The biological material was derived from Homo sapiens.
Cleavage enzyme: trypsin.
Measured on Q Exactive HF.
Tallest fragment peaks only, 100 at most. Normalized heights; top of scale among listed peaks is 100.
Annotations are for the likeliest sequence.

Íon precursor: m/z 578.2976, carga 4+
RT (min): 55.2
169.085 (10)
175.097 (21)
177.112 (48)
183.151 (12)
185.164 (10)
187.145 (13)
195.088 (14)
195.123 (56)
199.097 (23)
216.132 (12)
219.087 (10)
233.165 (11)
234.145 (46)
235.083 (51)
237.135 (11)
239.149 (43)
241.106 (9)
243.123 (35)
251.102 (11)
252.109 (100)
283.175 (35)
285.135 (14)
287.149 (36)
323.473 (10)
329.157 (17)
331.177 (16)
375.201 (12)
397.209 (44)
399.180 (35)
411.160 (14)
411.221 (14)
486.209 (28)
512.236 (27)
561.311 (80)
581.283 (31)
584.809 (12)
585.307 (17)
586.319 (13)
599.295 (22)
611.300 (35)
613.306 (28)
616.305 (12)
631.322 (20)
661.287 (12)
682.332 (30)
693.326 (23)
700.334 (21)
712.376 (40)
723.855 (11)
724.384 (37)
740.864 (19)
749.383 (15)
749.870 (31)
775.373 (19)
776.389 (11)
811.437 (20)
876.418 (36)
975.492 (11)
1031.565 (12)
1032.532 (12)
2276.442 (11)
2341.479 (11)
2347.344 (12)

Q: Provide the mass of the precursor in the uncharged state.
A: Neutral mass = 4 × (m/z − 1.00728) = 2309.161 Da.

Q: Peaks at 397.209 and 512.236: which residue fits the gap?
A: Observed 115.027, residue mass 115.027, matched to aspartate (D).

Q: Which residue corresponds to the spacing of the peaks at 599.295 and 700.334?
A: Between the peaks lies a gap of 101.039, matching threonine (T), for which the residue mass is 101.048.

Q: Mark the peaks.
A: y2 +SK = 234.145 | y3 +Y = 397.209 | y4 +D = 512.236 | y5 +V = 611.300 | y6 +L = 724.384 | y9 +GHI = 1031.565 | y10 2+ +H = 584.809 | y13 2+ +NTN = 749.383 | b2 +NH = 252.109 | b3 +F = 399.180 | b4 +S = 486.209 | b5 +L = 599.295 | b6 +T = 700.334 | y2-H2O = 216.132 | y13-NH3 2+ = 740.864 | b2-NH3 = 235.083 | b5-H2O = 581.283 | b6-H2O = 682.332 | y10 2+ iso1 = 585.307

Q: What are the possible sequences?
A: NHFSLTLNTNHGHILVDYSK
ID confidence: very strong, 99%
Close rivals: -